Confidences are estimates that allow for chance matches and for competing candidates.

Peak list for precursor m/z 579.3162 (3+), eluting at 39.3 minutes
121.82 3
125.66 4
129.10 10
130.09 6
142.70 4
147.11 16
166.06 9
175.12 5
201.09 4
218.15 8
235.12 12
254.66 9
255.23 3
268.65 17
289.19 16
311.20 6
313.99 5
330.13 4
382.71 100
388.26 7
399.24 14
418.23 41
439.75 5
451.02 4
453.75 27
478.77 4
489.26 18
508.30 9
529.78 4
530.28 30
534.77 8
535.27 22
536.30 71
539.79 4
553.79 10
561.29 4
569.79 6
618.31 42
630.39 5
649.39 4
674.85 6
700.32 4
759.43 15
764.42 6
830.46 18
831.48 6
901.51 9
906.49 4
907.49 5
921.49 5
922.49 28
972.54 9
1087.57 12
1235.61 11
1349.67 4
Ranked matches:
1. RLEHIDAAAEELVAAK (firm)
Mods: none; Elemental formula: C75H126N22O25; Monoisotopic mass: 1734.9264 Da; Share of listed intensity explained: 71%; Bond coverage: 13 of 15; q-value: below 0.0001; Taxon: Trichoplusia ni; Order taken from the database: R1-E3
Peaks accounted for: y1-H2O (129.10) | y1-NH3 (130.09) | y1 (147.11) | internal-AE (201.09) | y2 (218.15) | b4++ (268.65) | y3 (289.19) | internal-AEE (330.13) | b6++ (382.71) | y4 (388.26) | b3 (399.24) | b7++ (418.23) | b8++ (453.75) | b9++ (489.26) | a4 (508.30) | b4 (536.30) | b10++ (553.79) | b11++ (618.31) | y6 (630.39) | b12++ (674.85) | y7 (759.43) | b6 (764.42) | y8 (830.46) | y9 (901.51) | b8 (906.49) | y10 (972.54) | y11 (1087.57) | b11 (1235.61)

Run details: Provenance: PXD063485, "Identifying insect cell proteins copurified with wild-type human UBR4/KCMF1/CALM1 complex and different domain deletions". The biological material was derived from Trichoplusia ni. Peptides were generated by digestion with trypsin. Fragmentation was carried out by HCD, with Orbitrap Exploris 480 as the instrument.